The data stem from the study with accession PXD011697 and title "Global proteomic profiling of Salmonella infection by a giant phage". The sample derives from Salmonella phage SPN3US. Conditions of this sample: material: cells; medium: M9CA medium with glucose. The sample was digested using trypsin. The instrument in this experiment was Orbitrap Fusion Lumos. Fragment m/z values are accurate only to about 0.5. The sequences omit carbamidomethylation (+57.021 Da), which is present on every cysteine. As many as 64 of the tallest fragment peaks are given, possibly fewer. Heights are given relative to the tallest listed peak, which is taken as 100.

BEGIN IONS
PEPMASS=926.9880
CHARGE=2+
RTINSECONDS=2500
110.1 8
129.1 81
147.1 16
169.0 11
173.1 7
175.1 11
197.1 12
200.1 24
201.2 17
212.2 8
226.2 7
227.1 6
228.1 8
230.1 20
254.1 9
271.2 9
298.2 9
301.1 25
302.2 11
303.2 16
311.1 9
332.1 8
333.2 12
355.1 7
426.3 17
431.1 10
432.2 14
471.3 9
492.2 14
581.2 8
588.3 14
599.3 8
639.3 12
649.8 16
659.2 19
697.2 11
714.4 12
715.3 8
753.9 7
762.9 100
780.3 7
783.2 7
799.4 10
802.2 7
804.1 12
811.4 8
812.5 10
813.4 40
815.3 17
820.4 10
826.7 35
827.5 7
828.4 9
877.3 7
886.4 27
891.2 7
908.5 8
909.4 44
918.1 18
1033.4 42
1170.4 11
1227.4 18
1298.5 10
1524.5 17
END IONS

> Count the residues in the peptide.
18 residues long.

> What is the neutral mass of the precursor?
Multiplying (m/z − 1.00728) by 2 gives a neutral mass of 1851.961 Da.

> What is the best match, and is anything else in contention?
1. VTKPEAGHFAK(fo)AGVEAGR [90%]

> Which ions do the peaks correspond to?
mz,ion
762.9,y(15) 2+
1033.4,y(10)
826.7,y(16) 2+
886.4,y(9)
301.1,a(3)
659.2,y(7)
1227.4,y(12)
918.1,precursor-H2O 2+
815.3,y(8)
1524.5,y(15)
426.3,b(4)
649.8,y(13) 2+
303.2,y(3)
588.3,y(6)
432.2,y(4)
714.4,y(14) 2+
1170.4,y(11)
175.1,y(1)
820.4,b(8)
1298.5,y(13)
311.1,b(3)-H2O
110.1,immonium H
811.4,b(16) 2+
877.3,y(17) 2+
802.2,b(8)-H2O
753.9,y(15)-H2O 2+
173.1,a(2)

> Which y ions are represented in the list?
y1, y3, y4, y6, y7, y8, y9, y10, y11, y12, y13, y14, y15, y16 and y17.

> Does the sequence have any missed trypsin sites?
Missed sites: 0.